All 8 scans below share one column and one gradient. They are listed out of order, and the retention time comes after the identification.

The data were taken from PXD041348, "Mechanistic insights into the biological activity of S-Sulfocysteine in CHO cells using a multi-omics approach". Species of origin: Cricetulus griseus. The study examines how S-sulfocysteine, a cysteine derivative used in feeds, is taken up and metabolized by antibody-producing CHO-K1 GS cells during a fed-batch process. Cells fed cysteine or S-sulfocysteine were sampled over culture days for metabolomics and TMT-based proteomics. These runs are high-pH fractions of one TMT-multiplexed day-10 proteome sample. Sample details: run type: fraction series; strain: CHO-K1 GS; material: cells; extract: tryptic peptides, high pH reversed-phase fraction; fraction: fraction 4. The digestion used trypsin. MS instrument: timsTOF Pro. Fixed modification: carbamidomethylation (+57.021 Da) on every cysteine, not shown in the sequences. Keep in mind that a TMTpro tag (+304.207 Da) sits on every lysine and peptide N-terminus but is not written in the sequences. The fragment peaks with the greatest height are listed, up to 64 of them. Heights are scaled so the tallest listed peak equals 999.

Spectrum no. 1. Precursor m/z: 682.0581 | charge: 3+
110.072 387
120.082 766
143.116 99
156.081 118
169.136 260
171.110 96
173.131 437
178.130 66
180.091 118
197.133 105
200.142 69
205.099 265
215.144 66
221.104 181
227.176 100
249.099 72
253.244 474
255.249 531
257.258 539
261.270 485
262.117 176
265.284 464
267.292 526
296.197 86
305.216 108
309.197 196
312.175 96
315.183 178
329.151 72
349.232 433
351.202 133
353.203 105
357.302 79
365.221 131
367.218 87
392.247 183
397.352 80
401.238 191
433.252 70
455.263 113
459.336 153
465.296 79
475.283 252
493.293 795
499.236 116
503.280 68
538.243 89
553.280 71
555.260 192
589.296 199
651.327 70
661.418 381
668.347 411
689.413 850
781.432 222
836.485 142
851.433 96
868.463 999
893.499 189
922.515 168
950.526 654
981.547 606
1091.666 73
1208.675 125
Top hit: STPVFGGILSLINEHR (0.99)
Annotation: 110.072 (H immonium) | 120.082 (F immonium) | 205.099 (internal-FG) | 227.176 (internal-IL) | 262.117 (internal-FGG) | 305.216 (tag ion) | 312.175 (y2) | 392.247 (b1) | 465.296 (a2) | 475.283 (b2-H2O) | 493.293 (b2) | 538.243 (y4-NH3) | 555.260 (y4) | 651.327 (y5-NH3) | 661.418 (a4) | 668.347 (y5) | 689.413 (b4) | 781.432 (y6) | 836.485 (b5) | 851.433 (y7-NH3) | 868.463 (y7) | 893.499 (b6) | 950.526 (b7) | 981.547 (y8) | 1208.675 (y11)
Recorded at 154.8 min

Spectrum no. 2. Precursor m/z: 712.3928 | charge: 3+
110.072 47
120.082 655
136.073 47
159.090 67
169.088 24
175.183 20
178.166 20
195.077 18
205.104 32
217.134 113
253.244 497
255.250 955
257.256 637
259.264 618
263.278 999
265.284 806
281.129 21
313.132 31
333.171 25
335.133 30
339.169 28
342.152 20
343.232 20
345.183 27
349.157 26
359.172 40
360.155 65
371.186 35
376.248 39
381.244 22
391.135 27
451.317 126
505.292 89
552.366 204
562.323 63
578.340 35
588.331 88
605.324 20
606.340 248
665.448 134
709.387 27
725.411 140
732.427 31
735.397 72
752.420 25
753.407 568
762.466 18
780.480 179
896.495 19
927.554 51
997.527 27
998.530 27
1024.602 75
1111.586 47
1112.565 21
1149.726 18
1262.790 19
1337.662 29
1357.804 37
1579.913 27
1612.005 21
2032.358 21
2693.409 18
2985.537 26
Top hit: AETFPFNPFDLTK (0.99)
Annotation: 120.082 (F immonium) | 359.172 (internal-PFN) | 360.155 (internal-PFD) | 376.248 (b1) | 451.317 (y1) | 505.292 (b2) | 552.366 (y2) | 578.340 (a3) | 588.331 (b3-H2O) | 606.340 (b3) | 665.448 (y3) | 725.411 (a4) | 735.397 (b4-H2O) | 753.407 (b4) | 762.466 (y4-H2O) | 780.480 (y4) | 927.554 (y5) | 997.527 (b6) | 998.530 (b6+i) | 1024.602 (y6) | 1111.586 (b7) | 1337.662 (b9-H2O)
Recorded at 165.6 min

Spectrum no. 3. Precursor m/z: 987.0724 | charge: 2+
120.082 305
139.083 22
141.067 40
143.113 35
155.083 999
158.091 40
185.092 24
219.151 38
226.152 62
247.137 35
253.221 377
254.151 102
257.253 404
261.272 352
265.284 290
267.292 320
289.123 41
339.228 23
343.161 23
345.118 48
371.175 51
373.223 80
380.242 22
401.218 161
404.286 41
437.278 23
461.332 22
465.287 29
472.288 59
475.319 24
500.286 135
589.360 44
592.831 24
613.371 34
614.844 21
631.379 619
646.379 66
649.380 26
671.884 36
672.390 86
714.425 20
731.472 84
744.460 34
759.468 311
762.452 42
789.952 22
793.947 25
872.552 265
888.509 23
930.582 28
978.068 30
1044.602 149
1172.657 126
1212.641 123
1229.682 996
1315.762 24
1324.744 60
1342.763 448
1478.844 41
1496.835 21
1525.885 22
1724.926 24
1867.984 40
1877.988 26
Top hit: VANGLLGDQGLPGVFVL (0.99)
Annotation: 120.082 (F immonium) | 155.083 (internal-PG) | 254.151 (internal-PGV) | 401.218 (internal-PGVF) | 404.286 (b1) | 475.319 (b2) | 500.286 (internal-PGVFV) | 589.360 (b3) | 631.379 (y6) | 646.379 (b4) | 731.472 (a5) | 744.460 (y7) | 759.468 (b5) | 872.552 (b6) | 978.068 (precursor-H2O^2) | 1044.602 (b8) | 1172.657 (b9) | 1212.641 (b10-NH3) | 1229.682 (b10) | 1324.744 (b11-H2O) | 1342.763 (b11) | 1496.835 (b13)
Recorded at 174.4 min

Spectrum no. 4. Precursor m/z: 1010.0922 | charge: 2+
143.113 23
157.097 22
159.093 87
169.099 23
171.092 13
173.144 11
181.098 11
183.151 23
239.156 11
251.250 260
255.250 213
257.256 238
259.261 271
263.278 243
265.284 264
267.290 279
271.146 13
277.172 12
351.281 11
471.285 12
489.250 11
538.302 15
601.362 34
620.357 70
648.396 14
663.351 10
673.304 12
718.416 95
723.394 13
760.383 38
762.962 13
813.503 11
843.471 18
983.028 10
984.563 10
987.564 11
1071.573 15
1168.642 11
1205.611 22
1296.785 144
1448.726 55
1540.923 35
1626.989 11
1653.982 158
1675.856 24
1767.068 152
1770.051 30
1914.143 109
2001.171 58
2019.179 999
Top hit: SLDPFKPFIIFS (0.99)
Annotation: 620.357 (b3) | 723.394 (y6) | 1296.785 (b6) | 1540.923 (b8) | 1653.982 (b9) | 1767.068 (b10) | 1914.143 (b11) | 2019.179 (precursor)
Recorded at 171.8 min

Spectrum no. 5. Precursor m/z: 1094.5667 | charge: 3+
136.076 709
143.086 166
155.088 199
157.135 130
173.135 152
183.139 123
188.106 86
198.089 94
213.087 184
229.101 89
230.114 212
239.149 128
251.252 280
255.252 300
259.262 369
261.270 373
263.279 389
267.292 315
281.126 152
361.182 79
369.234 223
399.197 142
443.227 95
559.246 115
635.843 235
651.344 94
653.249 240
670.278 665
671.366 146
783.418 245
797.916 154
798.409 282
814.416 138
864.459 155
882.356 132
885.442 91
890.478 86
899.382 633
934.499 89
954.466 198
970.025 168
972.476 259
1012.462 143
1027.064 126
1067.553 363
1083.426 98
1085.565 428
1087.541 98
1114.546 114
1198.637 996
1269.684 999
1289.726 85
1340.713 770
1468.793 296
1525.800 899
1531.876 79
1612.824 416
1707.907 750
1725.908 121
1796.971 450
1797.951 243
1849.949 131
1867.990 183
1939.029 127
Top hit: MSQYASLLAAQGSIAAALAFLPDNTNQPN (0.99)
Annotation: 136.076 (Y immonium) | 213.087 (y2-NH3) | 230.114 (y2) | 651.344 (b3) | 670.278 (y6-NH3) | 814.416 (b4) | 882.356 (y8-NH3) | 885.442 (b5) | 899.382 (y8) | 954.466 (b6-H2O) | 972.476 (b6) | 1012.462 (y9) | 1067.553 (b7-H2O) | 1085.565 (b7) | 1198.637 (b8) | 1269.684 (b9) | 1340.713 (b10) | 1468.793 (b11) | 1525.800 (b12) | 1612.824 (b13) | 1707.907 (b14-H2O) | 1725.908 (b14) | 1796.971 (b15) | 1849.949 (b16-H2O) | 1867.990 (b16) | 1939.029 (b17)
Recorded at 175.6 min

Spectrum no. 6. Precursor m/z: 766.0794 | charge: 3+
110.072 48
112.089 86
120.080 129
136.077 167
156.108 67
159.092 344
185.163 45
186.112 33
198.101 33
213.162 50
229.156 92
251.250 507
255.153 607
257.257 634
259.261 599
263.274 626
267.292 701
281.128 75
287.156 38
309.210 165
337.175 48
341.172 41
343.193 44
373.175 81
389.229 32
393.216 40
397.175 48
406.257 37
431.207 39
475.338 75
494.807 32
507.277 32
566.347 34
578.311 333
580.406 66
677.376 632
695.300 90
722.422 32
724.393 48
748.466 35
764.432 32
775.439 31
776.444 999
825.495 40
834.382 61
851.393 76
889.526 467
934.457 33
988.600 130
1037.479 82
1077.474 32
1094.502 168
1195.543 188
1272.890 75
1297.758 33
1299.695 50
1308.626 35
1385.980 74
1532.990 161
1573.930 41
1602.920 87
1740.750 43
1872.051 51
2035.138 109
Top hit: TGDVVIVLTGWRPGSGYTN (0.99)
Annotation: 136.077 (Y immonium) | 159.092 (W immonium) | 397.175 (y3) | 406.257 (b1) | 578.311 (b3) | 677.376 (b4) | 695.300 (y7) | 776.444 (b5) | 834.382 (y8-NH3) | 851.393 (y8) | 889.526 (b6) | 988.600 (b7) | 1037.479 (y9) | 1077.474 (y10-NH3) | 1094.502 (y10) | 1195.543 (y11) | 1308.626 (y12)
Recorded at 148.0 min

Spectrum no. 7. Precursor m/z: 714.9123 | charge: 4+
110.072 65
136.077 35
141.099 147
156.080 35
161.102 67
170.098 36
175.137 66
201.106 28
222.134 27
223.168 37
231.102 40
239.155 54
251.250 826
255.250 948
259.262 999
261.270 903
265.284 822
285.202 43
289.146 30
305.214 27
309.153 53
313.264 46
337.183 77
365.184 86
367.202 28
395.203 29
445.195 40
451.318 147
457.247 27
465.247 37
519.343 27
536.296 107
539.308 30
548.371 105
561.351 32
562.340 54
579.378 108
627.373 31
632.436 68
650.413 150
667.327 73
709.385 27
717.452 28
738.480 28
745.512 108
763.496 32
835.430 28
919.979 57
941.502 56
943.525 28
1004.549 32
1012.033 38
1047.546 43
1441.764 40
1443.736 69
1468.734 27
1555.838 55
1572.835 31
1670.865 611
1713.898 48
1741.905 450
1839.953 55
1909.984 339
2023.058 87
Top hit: CAMPNTRPPIIDAPALALAQK (0.90)
Annotation: 305.214 (tag ion) | 451.318 (y1) | 465.247 (b1) | 579.378 (y2) | 650.413 (y3) | 667.327 (b3) | 763.496 (y4) | 919.979 (b14^2) | 1012.033 (b16^2) | 1047.546 (b17^2) | 1555.838 (b11) | 1670.865 (b12) | 1713.898 (a13) | 1741.905 (b13) | 1909.984 (b15) | 2023.058 (b16)
Recorded at 130.9 min

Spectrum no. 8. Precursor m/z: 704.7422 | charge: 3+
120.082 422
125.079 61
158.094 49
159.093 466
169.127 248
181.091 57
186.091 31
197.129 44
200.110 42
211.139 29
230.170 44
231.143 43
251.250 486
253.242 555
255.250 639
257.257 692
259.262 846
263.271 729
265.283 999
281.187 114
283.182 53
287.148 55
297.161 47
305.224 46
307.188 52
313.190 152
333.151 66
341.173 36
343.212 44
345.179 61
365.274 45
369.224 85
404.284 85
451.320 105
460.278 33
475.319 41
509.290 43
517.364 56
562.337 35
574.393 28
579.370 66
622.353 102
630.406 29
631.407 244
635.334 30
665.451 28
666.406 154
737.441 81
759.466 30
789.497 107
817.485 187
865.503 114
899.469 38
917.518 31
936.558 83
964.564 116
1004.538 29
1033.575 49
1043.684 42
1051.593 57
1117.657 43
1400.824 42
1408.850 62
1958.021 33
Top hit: VLNWFSPVQASQK (0.99)
Annotation: 120.082 (F immonium) | 159.093 (W immonium) | 369.224 (y4^2) | 404.284 (b1) | 451.320 (y1) | 517.364 (b2) | 579.370 (y2) | 631.407 (b3) | 666.406 (y3) | 737.441 (y4) | 817.485 (b4) | 865.503 (y5) | 936.558 (a5) | 964.564 (b5) | 1033.575 (b6-H2O) | 1051.593 (b6)
Recorded at 145.6 min